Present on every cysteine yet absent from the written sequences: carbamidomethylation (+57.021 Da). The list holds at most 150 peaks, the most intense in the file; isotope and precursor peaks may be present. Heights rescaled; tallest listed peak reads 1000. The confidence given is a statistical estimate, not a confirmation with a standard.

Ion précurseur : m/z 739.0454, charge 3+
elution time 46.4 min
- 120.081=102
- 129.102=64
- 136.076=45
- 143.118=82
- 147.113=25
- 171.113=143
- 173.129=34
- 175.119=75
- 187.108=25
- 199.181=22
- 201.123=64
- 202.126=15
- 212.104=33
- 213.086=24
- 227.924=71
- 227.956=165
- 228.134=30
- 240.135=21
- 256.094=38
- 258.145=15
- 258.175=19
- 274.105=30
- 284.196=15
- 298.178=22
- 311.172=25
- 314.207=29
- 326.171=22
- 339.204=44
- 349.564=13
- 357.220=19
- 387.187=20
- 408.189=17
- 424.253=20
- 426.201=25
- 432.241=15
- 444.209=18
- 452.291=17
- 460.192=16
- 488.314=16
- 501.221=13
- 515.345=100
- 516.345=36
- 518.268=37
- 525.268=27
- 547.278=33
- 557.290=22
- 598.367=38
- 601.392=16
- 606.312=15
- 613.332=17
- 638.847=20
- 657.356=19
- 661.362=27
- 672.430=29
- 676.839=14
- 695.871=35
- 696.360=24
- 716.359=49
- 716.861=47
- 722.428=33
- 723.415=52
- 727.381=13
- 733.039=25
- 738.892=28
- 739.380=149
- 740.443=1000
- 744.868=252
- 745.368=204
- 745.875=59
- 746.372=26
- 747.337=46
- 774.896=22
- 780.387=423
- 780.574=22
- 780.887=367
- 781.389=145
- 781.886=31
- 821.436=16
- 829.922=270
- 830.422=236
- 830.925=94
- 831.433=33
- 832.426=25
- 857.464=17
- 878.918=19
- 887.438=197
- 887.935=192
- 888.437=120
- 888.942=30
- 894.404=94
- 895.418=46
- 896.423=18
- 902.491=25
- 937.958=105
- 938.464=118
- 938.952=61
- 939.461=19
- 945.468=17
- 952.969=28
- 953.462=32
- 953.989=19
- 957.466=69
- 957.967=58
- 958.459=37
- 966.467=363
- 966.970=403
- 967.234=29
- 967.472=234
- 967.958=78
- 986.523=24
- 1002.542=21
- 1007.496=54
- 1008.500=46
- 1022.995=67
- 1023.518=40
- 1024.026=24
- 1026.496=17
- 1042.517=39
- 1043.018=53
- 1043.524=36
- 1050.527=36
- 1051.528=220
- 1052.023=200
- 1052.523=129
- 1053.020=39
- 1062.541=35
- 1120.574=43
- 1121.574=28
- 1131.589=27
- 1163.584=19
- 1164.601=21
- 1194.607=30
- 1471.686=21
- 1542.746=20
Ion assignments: 175.12 (y1); 515.35 (y4); 258.18 (y4^2+); 606.31 (y10^2+); 716.36 (y12^2+); 744.87 (y13^2+); 780.39 (y14^2+); 829.92 (y15^2+); 887.44 (y16^2+); 937.96 (y17^2+); 966.47 (y18^2+); 1051.53 (y20^2+); 171.11 (b2); 284.20 (b3); 557.29 (b6); 613.33 (y5-17); 857.46 (y7-17); 1194.61 (y10-17); 1471.69 (y13-17); 1542.75 (y14-17); 878.92 (y16-17^2+); 957.47 (y18-18^2+); 1042.52 (y20-18^2+); 424.25 (b5-18); 143.12 (a2); 733.04 (prec-18^3+); 228.13 (internal-GLG); 256.09 (internal-GTD-18); 274.11 (internal-GTD); 387.19 (internal-LGTD); 136.08 (Y immonium); 516.35 (y4 isotope); 716.86 (y12^2+ isotope); 745.37 (y13^2+ isotope); 745.88 (y13^2+ 2nd isotope); 746.37 (y13^2+ 3rd isotope); 780.89 (y14^2+ isotope); 781.39 (y14^2+ 2nd isotope); 781.89 (y14^2+ 3rd isotope); 830.42 (y15^2+ isotope); 830.93 (y15^2+ 2nd isotope); 831.43 (y15^2+ 3rd isotope); 887.94 (y16^2+ isotope); 888.44 (y16^2+ 2nd isotope); 888.94 (y16^2+ 3rd isotope); 938.46 (y17^2+ isotope); 957.97 (y18-18^2+ isotope); 966.97 (y18^2+ isotope); 967.47 (y18^2+ 2nd isotope); 1043.02 (y20-18^2+ isotope); 1043.52 (y20-18^2+ 2nd isotope); 1052.02 (y20^2+ isotope); 1052.52 (y20^2+ 2nd isotope); 1053.02 (y20^2+ 3rd isotope)
Putative IDs:
1. IGLGTDVAGGYSYSMLDAIRR [near certain, 99%]
Elemental formula: C96H155N27O31S | Share of listed intensity explained: 60% | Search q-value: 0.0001 | Measured neutral mass: 2214.114 Da | Residues the ladder does not order: G10-Y11, S12-D17, A18-R20

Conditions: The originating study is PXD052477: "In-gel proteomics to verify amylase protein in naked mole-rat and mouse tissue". Species in the dataset: Mus musculus and Heterocephalus glaber. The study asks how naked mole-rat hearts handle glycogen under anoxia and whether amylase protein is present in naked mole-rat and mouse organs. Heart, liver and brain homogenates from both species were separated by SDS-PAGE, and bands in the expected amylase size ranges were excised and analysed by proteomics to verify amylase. Enzyme used for proteolysis: trypsin. Instrument: Orbitrap Exploris 480 (fragmentation by HCD).